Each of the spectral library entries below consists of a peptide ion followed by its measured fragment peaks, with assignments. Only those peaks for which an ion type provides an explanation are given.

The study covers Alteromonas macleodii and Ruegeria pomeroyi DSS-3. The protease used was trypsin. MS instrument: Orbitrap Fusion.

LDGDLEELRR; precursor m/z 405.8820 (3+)
158.092	6	y1-NH3
173.055	10	internal DG
175.119	53	y1
201.123	25	a2
215.139	6	internal LE-CO
222.655	10	y3²⁺
229.118	13	b2
243.133	6	internal LE
287.177	14	y4²⁺
288.082	22	internal DGD
351.698	6	y5²⁺
408.240	90	y6²⁺
427.277	9	y3-NH3
444.304	5	y3
465.754	9	y7²⁺
494.264	100	y8²⁺
542.772	14	y9-H2O²⁺
551.777	89	y9²⁺
556.319	17	y4-NH3
685.361	21	y5-NH3
702.387	5	y5
798.444	6	y6-NH3
Estimated probability: 0.99